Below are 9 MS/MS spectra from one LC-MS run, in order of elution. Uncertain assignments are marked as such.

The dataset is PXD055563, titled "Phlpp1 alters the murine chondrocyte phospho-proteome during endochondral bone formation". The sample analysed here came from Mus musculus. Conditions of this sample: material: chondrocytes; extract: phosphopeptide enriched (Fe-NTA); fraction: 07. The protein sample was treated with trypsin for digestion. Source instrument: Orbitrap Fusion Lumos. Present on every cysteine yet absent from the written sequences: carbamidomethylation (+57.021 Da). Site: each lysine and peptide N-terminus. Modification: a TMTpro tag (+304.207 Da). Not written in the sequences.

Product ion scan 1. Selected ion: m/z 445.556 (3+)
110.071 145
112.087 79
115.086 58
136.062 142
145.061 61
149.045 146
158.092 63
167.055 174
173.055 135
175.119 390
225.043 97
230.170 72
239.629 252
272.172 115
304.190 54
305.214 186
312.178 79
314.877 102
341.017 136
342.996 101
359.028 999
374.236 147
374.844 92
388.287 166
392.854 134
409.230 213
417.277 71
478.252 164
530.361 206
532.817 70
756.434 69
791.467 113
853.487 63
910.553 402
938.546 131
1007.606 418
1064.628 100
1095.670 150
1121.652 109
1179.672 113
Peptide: QS(+79.97)TQPPHR, very low, 35%; alternatively QST(+79.97)QPPHR, very low, 10%
Assignments (best match):
ion	m/z
y1+	175.12
y2+	312.18
y3+	409.23
y1-NH3+	158.09
imm. H	110.07
imm. R-NH3	112.09
whole tag	305.21

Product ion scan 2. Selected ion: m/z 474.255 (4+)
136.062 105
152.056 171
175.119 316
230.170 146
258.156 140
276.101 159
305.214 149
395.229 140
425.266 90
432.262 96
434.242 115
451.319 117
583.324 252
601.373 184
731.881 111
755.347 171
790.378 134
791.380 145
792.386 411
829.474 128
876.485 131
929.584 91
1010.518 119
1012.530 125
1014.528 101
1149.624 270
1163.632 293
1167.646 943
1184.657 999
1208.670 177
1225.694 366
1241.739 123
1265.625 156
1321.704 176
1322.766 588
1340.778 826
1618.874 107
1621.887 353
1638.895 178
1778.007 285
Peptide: not identified

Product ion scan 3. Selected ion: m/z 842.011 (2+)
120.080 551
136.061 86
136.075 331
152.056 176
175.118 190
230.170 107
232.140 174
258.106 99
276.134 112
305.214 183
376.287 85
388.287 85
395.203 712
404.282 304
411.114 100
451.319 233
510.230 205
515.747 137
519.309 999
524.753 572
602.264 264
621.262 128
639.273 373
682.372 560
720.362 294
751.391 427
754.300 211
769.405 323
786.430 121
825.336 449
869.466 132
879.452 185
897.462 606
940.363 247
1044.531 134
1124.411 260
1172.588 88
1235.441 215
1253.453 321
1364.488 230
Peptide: unidentified

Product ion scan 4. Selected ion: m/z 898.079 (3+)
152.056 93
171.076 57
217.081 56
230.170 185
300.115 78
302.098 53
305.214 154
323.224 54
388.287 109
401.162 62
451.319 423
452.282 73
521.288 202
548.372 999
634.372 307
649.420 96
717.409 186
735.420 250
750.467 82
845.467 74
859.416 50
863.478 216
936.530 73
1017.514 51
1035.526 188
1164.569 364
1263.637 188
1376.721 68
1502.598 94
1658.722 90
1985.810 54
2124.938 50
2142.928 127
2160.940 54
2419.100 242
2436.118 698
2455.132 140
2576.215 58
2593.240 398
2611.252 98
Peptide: unidentified

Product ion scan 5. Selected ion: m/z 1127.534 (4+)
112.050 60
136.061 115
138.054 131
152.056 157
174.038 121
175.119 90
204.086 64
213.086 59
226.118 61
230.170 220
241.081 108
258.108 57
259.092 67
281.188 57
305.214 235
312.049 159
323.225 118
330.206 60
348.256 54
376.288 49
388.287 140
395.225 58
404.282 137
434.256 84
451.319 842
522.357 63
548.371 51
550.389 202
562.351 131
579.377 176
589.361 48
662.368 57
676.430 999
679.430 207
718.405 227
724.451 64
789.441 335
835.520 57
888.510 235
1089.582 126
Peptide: unidentified

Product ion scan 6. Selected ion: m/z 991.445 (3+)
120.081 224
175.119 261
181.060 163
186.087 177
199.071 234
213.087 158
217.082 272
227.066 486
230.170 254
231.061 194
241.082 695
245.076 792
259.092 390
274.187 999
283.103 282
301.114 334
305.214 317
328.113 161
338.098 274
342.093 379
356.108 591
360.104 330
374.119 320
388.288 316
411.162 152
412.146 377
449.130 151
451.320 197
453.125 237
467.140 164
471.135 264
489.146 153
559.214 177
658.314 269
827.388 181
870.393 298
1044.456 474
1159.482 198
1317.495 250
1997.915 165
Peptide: not identified

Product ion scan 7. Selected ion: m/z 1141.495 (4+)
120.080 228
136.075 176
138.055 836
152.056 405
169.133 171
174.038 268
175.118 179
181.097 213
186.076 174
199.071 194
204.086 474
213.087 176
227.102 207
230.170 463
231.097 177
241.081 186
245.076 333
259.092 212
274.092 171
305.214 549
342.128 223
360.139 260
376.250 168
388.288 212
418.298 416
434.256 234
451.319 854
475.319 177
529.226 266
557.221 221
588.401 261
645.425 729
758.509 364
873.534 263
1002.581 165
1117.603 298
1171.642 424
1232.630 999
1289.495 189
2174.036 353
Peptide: LGLGIDEDDPTVDDTSAAVTEEMPPLEGDDDTS(+79.97)RMEEVD, very low, 35%; alternatively LGLGIDEDDPTVDDTSAAVTEEMPPLEGDDDT(+79.97)SRMEEVD, very low, 20%
Assignments (best match):
ion	m/z
b1+	418.30
b2+	475.32
b3+	588.40
b4+	645.43
b5+	758.51
b6+	873.53
b7+	1002.58
b8+	1117.60
b9+	1232.63
internal TEE-H2O	342.13
internal TEE	360.14
whole tag	305.21

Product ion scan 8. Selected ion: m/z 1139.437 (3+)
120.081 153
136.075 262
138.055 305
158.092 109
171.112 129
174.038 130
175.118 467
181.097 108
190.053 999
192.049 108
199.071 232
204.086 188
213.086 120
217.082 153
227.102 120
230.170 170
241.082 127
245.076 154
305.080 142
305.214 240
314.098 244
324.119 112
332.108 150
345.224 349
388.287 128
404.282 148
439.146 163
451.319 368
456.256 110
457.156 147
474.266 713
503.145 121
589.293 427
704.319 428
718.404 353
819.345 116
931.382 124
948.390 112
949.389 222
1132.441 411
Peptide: unknown

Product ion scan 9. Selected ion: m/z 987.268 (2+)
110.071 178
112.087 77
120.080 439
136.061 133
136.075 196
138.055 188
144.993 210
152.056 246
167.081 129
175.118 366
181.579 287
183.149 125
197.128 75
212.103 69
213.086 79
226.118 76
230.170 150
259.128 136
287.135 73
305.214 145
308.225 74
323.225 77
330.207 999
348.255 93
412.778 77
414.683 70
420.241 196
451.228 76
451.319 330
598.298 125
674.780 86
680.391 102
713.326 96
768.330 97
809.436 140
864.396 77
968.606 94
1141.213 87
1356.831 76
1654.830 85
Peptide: none found